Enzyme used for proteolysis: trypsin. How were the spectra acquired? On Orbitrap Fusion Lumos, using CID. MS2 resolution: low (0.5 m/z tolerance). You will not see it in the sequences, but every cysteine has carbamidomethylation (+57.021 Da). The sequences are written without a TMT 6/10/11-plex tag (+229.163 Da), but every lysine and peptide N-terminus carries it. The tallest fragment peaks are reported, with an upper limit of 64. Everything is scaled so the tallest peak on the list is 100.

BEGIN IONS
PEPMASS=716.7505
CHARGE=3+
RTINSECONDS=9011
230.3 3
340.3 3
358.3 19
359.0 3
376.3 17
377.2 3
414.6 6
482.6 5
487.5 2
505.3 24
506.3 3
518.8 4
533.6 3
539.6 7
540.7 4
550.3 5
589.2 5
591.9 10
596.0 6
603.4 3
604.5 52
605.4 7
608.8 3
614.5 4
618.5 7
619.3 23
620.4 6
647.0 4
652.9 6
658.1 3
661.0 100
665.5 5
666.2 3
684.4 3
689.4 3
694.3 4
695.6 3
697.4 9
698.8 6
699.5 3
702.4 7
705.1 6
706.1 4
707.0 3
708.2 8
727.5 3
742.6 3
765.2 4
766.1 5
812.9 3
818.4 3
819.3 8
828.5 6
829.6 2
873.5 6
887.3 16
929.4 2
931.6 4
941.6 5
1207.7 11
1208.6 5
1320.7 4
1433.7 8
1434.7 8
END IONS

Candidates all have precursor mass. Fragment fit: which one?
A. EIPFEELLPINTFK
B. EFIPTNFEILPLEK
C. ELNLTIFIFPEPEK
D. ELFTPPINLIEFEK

B, that is, EFIPTNFEILPLEK. How many b and y ions does each candidate match? 2 for A, 15 for B, 8 for C and 6 for D.

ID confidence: 0.99
What each peak is:
y1	376.3
y2	505.3
y3	618.5
y5	828.5
y6	941.6
b3	619.3
b6	931.6
b8	1207.7
b8++	604.5
b9	1320.7
b9++	661.0
b10	1433.7
b13++	887.3
y4-H2O	697.4
y1-H2O or y4++	358.3
y1 isotope	377.2
b3 isotope	620.4
y5 isotope	829.6
b8 isotope	1208.6
b10 isotope	1434.7